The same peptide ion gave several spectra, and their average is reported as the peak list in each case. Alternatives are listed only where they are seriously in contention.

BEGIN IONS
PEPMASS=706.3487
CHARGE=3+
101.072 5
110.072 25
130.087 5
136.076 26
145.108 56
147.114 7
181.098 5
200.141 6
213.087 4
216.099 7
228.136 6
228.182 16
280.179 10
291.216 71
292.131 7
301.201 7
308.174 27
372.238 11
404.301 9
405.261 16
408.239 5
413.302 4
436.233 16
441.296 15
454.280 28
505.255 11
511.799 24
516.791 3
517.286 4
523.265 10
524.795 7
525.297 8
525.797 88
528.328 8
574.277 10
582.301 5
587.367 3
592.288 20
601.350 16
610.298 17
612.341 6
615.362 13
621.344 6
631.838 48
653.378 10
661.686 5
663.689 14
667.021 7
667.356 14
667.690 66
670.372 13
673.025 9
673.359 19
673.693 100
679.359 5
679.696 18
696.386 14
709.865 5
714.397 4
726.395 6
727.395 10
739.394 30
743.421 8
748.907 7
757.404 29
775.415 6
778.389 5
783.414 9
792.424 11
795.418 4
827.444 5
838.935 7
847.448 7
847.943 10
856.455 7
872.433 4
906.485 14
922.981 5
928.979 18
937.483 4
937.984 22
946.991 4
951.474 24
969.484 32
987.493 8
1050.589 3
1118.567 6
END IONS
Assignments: y1 +K(+144.10) at 291.216; y2 +Y at 454.280; y3 +F at 601.350; b1 +(+144.10)-Y at 308.174; b2 +Q at 436.233; b3 +S at 523.265; b4 +S at 610.298; b6 +PA at 778.389; b7 +K(+144.10) at 1050.589; b7++ at 525.797; b9++ +PD at 631.838; y4-H3PO4 at 670.372; y5-H3PO4 at 757.404; y6-H3PO4 at 872.433; y7-H3PO4 at 969.484; y8-H3PO4++ at 621.344; y11-H3PO4++ at 748.907; y12-H3PO4++ at 792.424; y13-H3PO4++ at 856.455; b3-H2O at 505.255; b4-H2O at 592.288; b7-H2O++ at 516.791; b7-NH3++ at 517.286; b11-H3PO4++ at 709.865; a1 at 280.179; a2 at 408.239; a4 at 582.301; prec-H3PO4+++ at 673.693; PD internal at 213.087; QS internal at 216.099; PAK(+144.10) internal at 441.296; SPAK(+144.10) internal at 528.328; PAK(+144.10)PD internal at 653.378; imm Q at 101.072; imm Y at 136.076; tag ion at 145.108
Putative peptide: (+144.10)-YQSSPAK(+144.10)PDSS(+79.97)FYK(+144.10) (0.95)
Molecular formula: C85[13C]9H142N20[15N]3O30P; Intensity explained: 56%; Residues whose order the peaks leave open: P5-A6, P8-D9, S10-S11

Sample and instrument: organism=Plasmodium falciparum. Fragmentation was done with HCD.